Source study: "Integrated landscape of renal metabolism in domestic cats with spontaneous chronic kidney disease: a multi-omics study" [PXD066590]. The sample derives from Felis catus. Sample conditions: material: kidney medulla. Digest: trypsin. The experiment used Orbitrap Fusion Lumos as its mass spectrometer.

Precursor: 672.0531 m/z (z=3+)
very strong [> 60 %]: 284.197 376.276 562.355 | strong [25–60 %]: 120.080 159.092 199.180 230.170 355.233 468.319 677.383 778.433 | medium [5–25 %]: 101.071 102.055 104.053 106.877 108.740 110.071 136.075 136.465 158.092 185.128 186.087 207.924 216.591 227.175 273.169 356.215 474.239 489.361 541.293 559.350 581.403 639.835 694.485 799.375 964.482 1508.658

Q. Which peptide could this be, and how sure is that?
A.
#1 ILGILALIDQGETDWK(tmt) (0.98)

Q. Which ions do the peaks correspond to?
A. 376.276: y_1, 562.355: y_2, 677.383: y_3, 778.433: y_4, 227.175: b_2, 284.197: b_3, 581.403: b_6, 694.485: b_7, 273.169: y_2-NH3++, 474.239: y_6-NH3++, 199.180: a_2, 158.092: internal QG-CO, 185.128: internal LA, 186.087: internal QG, 355.233: internal GILA, 101.071: imm(Q), 102.055: imm(E), 159.092: imm(W), 230.170: tag ion

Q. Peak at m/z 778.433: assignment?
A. That peak, m/z 778.433, is y_4: the last 4 residues (TDWK), charge 1+.